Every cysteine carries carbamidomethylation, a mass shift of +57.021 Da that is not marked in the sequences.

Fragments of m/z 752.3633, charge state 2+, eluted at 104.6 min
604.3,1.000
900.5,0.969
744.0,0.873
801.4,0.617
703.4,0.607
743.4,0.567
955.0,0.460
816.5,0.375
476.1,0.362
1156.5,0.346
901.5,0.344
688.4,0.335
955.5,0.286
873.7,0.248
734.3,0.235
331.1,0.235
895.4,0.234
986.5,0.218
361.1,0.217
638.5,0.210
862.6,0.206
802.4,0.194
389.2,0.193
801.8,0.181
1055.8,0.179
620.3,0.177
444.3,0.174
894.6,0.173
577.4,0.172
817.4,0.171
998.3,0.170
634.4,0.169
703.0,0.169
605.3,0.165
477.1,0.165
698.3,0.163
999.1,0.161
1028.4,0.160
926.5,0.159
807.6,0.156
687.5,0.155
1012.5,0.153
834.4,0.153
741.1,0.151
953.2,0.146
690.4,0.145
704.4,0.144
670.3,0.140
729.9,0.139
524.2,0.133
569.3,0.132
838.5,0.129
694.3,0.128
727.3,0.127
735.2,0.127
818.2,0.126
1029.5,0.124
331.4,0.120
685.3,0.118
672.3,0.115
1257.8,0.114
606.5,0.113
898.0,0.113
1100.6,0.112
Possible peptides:
1. DLCEGLLVQDWR 99%
Modifications: only the fixed ones | Theoretical neutral mass: 1502.7188 Da | Intensity explained: 43% | Bond coverage: 7 of 11 | Species: Prymnesium parvum
Marked peaks:
a3+ or y2+	361.1
b3+	389.2
y3+	476.1
y4+	604.3
y4+ 13C	605.3
y10++	638.5
b6-H2O+	670.3
b6+	688.4
y5+	703.4
y5+ 13C	704.4
precursor-H2O++	743.4
b7+	801.4
y6+	816.5
y6+ 13C	817.4
b8+	900.5
b8+ 13C	901.5
y8+	986.5

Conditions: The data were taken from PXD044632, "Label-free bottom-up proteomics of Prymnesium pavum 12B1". The sample was taken from Prymnesium parvum. Recorded for this sample: strain: 12B1; material: lyophilized cell pellet; extract: tryptic peptides (urea/SDS lysate). Proteins were subjected to digestion with trypsin. Acquisition: CID on Orbitrap Fusion. Low-resolution MS/MS; allow 0.5 m/z on fragment masses.